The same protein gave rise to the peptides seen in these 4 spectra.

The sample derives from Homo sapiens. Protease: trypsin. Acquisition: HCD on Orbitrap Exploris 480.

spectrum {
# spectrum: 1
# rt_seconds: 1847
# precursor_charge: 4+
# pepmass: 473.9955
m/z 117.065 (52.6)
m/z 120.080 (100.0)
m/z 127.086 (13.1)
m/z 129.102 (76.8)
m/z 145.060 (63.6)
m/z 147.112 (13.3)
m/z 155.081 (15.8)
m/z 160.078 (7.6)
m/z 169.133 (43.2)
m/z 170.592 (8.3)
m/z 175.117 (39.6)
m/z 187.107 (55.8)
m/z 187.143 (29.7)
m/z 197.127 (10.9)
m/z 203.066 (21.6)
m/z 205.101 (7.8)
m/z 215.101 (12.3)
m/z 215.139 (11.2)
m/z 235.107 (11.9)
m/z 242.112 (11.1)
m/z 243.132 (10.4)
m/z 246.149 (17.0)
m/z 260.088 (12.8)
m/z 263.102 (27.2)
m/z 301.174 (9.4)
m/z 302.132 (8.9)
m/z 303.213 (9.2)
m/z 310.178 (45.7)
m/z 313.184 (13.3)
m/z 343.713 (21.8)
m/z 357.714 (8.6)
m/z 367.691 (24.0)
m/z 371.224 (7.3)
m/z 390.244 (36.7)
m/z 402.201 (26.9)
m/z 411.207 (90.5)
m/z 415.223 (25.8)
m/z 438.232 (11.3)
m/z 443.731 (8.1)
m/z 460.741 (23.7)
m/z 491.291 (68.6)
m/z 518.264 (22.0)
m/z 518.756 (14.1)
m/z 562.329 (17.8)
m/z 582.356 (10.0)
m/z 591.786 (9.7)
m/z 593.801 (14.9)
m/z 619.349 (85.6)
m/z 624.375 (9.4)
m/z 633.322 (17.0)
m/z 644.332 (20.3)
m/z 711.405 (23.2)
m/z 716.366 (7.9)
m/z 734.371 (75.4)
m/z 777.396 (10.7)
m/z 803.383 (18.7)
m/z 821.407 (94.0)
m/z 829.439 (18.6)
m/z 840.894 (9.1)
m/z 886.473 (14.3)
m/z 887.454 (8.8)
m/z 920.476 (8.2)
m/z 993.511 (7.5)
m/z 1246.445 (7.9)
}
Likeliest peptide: SGPVKLEFDVSDGATSKR [very high, 99%]
Fragment assignments: 120.080 [imm(F)] | 821.407 [y_8] | 411.207 [y_8^2] | 619.349 [y_6] | 734.371 [y_7] | 491.291 [y_4] | 145.060 [b_2] | 187.107 [int(VS)] | 117.065 [a_2] | 310.178 [y_6^2] | 169.133 [int(PV-CO)] | 175.117 [y_1] | 390.244 [y_3] | 263.102 [int(FD)] | 402.201 [y_8-H2O^2] | 367.691 [y_7^2] | 460.741 [y_9^2] | 711.405 [b_7] | 203.066 [int(SD)] | 562.329 [y_5] | 246.149 [y_4^2] | 155.081 [int(GP)] | 127.086 [int(GP-CO)] | 260.088 [int(SDG)] | 215.101 [int(DV)] | 235.107 [int(FD-CO)] | 215.139 [int(LE-CO)] | 242.112 [b_3] | 197.127 [int(PV)] | 243.132 [int(LE)] | 582.356 [b_6] | 591.786 [y_11^2] | 301.174 [y_6-H2O^2] | 303.213 [y_2] | 302.132 [int(DVS)] | 920.476 [y_9] | 716.366 [y_7-H2O] | 371.224 [int(KLE)]

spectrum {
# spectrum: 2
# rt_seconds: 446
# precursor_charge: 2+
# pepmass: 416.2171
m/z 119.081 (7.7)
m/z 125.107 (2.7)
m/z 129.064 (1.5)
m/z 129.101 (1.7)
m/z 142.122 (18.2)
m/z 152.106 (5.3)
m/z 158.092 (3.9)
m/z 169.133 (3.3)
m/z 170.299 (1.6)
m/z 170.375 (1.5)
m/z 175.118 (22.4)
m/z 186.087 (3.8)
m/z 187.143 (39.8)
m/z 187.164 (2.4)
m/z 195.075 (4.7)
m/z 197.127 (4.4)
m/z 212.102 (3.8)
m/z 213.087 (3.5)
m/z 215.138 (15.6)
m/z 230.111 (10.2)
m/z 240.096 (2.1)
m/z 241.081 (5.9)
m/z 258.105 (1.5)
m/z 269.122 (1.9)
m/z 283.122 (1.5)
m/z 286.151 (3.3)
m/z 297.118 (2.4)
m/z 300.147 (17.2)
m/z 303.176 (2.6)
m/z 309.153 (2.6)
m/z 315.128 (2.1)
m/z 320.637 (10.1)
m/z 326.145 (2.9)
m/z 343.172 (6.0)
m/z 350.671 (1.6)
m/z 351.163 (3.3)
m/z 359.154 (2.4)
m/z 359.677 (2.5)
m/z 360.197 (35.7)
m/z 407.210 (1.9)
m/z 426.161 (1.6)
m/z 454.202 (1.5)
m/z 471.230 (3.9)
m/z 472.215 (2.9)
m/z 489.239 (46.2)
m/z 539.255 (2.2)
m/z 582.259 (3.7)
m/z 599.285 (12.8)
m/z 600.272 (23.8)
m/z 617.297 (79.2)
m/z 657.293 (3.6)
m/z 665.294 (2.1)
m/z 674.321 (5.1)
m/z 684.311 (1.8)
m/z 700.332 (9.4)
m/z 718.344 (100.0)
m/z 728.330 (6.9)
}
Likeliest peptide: ITQEGQR [very high, 99%]
Fragment assignments: 718.344 [y_6] | 617.297 [y_5] | 489.239 [y_4] | 187.143 [a_2] | 360.197 [y_3] | 600.272 [y_5-NH3] | 175.118 [y_1] | 300.147 [y_5-H2O^2] | 215.138 [b_2] | 599.285 [y_5-H2O] | 230.111 [int(TQ)] | 700.332 [y_6-H2O] | 343.172 [y_3-NH3] | 197.127 [b_2-H2O] | 158.092 [y_1-NH3] | 471.230 [y_4-H2O] | 186.087 [int(GQ)] | 212.102 [int(TQ-H2O)] | 351.163 [y_6-NH3^2] | 286.151 [y_2-NH3] | 472.215 [y_4-NH3] | 309.153 [y_5^2] | 303.176 [y_2] | 359.677 [y_6^2] | 297.118 [int(QEG-H2O)] | 359.154 [int(TQE)] | 240.096 [int(QE-H2O)] | 315.128 [int(QEG)] | 407.210 [p-H2O^2] | 350.671 [y_6-H2O^2] | 258.105 [int(QE)]

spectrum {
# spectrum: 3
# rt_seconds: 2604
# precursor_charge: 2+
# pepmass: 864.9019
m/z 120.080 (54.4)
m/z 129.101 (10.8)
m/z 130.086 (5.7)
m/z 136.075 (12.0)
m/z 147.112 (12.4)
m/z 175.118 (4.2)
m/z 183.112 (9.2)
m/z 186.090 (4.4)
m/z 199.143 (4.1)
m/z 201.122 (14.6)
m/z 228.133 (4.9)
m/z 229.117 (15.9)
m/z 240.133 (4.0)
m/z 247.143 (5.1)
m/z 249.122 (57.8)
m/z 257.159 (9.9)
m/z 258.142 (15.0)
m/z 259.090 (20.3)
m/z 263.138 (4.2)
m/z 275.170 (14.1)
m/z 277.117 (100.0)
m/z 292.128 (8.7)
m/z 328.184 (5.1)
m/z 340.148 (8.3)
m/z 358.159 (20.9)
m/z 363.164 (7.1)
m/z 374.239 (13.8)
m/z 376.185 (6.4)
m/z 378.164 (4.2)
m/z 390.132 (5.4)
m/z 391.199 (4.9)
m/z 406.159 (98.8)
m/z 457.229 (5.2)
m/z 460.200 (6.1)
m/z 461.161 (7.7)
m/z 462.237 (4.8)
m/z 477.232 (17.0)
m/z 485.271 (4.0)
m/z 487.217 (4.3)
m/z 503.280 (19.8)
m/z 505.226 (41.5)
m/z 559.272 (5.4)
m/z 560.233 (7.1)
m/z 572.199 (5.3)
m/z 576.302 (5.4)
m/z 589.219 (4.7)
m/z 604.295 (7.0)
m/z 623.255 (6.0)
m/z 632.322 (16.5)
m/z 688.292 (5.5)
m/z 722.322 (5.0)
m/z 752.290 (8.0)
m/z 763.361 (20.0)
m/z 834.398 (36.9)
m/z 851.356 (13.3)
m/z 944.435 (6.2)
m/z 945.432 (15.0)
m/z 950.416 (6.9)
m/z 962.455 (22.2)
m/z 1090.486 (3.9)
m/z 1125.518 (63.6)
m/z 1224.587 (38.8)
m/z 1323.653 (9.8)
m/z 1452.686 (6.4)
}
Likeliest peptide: FEEVVYQAMEEVQK [high, 90%]
Fragment assignments: 277.117 [b_2] | 406.159 [b_3] | 1125.518 [y_9] | 249.122 [a_2] | 120.080 [imm(F)] | 505.226 [b_4] | 1224.587 [y_10] | 834.398 [y_7] | 962.455 [y_8] | 358.159 [int(EEV)] | 259.090 [int(EE)] | 763.361 [y_6] | 503.280 [y_4] | 477.232 [a_4] | 632.322 [y_5] | 229.117 [int(EV)] | 258.142 [y_2-NH3] | 945.432 [y_8-NH3] | 201.122 [int(EV-CO)] | 275.170 [y_2] | 374.239 [y_3] | 147.112 [y_1] | 136.075 [imm(Y)] | 129.101 [y_1-H2O] | 257.159 [y_2-H2O] | 1323.653 [y_11] | 292.128 [int(YQ)] | 340.148 [int(EEV-H2O)] | 363.164 [int(YQA)] | 604.295 [b_5] | 1452.686 [y_12] | 130.086 [y_1-NH3] | 576.302 [a_5] | 390.132 [int(MEE)] | 457.229 [int(EEVV)] | 328.184 [int(EVV)] | 228.133 [int(VQ)] | 391.199 [int(VYQ)] | 487.217 [b_4-H2O] | 378.164 [a_3] | 263.138 [int(VY)] | 199.143 [int(VV)] | 485.271 [y_4-H2O]

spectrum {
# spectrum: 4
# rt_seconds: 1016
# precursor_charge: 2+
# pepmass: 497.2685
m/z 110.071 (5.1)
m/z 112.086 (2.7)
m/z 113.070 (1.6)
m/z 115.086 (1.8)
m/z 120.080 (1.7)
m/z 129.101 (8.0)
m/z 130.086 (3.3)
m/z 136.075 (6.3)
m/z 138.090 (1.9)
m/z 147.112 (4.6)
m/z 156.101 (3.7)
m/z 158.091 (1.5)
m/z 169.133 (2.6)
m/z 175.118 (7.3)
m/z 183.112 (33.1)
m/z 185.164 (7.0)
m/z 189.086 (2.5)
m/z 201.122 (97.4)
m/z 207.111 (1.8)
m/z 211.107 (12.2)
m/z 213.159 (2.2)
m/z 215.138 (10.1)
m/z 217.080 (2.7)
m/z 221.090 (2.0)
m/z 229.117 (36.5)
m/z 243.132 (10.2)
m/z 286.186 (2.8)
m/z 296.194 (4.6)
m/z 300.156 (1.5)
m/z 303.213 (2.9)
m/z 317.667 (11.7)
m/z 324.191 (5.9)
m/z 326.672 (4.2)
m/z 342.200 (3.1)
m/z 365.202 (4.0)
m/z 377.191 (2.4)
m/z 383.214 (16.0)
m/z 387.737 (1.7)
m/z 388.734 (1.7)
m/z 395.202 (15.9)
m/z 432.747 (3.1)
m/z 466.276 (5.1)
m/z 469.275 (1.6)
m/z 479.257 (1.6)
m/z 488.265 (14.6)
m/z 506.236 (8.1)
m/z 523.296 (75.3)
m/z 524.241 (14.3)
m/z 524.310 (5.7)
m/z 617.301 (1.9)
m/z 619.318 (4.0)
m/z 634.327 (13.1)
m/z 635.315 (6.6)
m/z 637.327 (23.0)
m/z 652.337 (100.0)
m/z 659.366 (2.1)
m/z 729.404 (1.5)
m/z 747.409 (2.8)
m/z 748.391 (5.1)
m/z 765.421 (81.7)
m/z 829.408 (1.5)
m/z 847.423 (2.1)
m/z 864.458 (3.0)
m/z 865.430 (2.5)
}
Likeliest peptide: EVIEGYRK [very high, 99%]
Fragment assignments: 652.337 [y_5] | 201.122 [a_2] | 765.421 [y_6] | 523.296 [y_4] | 229.117 [b_2] | 383.214 [y_6^2] | 488.265 [p-H2O^2] | 634.327 [y_5-H2O] | 211.107 [b_2-H2O] | 317.667 [y_5-H2O^2] | 243.132 [int(IE)] | 215.138 [int(IE-CO)] | 506.236 [int(EGYR)] | 129.101 [y_1-H2O] | 185.164 [int(VI-CO)] | 635.315 [y_5-NH3] | 136.075 [imm(Y)] | 324.191 [b_3-H2O] | 466.276 [y_3] | 748.391 [y_6-NH3] | 147.112 [y_1] | 326.672 [y_5^2] | 130.086 [y_1-NH3] | 342.200 [b_3] | 432.747 [y_7^2] | 303.213 [y_2] | 747.409 [y_6-H2O] | 286.186 [y_2-NH3] | 112.086 [imm(R-NH3)] | 377.191 [int(GYR)] | 213.159 [int(VI)] | 847.423 [b_7] | 221.090 [int(GY)] | 300.156 [int(IEG)] | 829.408 [b_7-H2O]

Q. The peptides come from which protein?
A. Transforming acidic coiled-coil-containing protein 3 (TACC3, Q9Y6A5).

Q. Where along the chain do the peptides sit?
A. SGPVKLEFDVSDGATSKR (333-350), FEEVVYQAMEEVQK (679-692), EVIEGYRK (734-741), ITQEGQR (757-763).

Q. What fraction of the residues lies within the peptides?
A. Out of 838 residues, 47; that is 6%.